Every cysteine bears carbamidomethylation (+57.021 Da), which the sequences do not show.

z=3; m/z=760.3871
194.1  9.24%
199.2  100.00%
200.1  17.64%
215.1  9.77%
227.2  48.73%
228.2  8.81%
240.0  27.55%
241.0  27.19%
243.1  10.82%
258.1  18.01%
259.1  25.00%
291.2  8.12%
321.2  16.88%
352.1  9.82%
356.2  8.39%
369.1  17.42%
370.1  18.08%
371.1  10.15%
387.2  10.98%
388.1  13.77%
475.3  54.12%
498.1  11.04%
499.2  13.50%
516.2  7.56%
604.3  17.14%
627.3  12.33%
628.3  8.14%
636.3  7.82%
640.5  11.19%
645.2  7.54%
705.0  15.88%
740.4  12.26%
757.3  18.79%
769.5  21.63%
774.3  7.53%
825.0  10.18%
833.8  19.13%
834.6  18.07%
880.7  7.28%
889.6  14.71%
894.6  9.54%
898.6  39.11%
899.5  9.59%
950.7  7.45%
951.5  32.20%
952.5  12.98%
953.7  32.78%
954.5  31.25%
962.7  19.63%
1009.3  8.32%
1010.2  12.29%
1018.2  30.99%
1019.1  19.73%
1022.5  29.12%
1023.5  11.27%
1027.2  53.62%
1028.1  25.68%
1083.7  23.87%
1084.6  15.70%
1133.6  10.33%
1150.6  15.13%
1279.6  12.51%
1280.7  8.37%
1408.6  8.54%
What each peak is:
199.2  a2
227.2  b2
291.2  y2
356.2  b3
475.3  y4
604.3  y5
640.5  y12++
705.0  y13++
740.4  y7-H2O
769.5  y14++
833.8  y15++
889.6  y16-H2O++
894.6  y8
898.6  y16++
951.5  y9
952.5  y9 M+1
953.7  y17-H2O++
962.7  y17++
1018.2  y18-H2O++
1022.5  y10
1023.5  y10 M+1
1027.2  y18++
1083.7  y19++
1150.6  y11
1279.6  y12
1280.7  y12 M+1
1408.6  y13
Potential peptides: {"ILEQEEEEEQAGK[Label:13C(6)15N(2)]PGEPSK[Label:13C(6)15N(2)]K[Label:13C(6)15N(2)]": "99%"}
Modified residues: a heavy SILAC label on K13, a heavy SILAC label on K19 and a heavy SILAC label on K20 | Calculated monoisotopic mass: 2278.1391 Da | Error: +0.2 ppm | Backbone bonds with an ion: 15 of 19 | Species: Homo sapiens | Observed mass: 2278.139 Da

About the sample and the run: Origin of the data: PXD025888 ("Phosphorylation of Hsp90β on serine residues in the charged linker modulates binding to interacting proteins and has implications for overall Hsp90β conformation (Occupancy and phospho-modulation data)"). Sample from Homo sapiens. The instrument in this experiment was Orbitrap Fusion. Low-resolution MS/MS; allow 0.5 m/z on fragment masses.